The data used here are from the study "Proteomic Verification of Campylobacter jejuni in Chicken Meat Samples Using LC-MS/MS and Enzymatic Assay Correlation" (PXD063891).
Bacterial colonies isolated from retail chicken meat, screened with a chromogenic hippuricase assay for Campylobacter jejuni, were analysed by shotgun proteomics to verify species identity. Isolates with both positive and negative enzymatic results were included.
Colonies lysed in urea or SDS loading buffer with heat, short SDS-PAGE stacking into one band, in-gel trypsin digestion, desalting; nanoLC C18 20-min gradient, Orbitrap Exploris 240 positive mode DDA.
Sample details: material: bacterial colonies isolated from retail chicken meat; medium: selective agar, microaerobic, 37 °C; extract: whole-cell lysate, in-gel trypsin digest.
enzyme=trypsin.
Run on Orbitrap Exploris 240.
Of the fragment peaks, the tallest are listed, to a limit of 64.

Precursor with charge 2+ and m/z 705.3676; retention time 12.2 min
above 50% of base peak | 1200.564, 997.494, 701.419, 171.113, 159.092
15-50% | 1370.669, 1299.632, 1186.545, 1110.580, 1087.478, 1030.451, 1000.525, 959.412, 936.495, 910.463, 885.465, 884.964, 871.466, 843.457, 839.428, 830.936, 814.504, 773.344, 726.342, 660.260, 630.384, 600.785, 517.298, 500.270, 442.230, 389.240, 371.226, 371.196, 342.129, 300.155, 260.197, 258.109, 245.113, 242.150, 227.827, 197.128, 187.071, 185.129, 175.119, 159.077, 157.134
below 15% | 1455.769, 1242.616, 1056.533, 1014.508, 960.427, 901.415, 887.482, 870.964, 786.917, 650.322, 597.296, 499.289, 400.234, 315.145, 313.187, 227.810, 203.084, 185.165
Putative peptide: DALLSAIEYTGTR
Probability: 99%
Peaks accounted for: 159.077 -> a_2; 175.119 -> y_1; 187.071 -> b_2; 300.155 -> b_3; 500.270 -> b_5; 597.296 -> y_5; 726.342 -> y_6; 839.428 -> y_7; 910.463 -> y_8; 997.494 -> y_9; 1110.580 -> y_10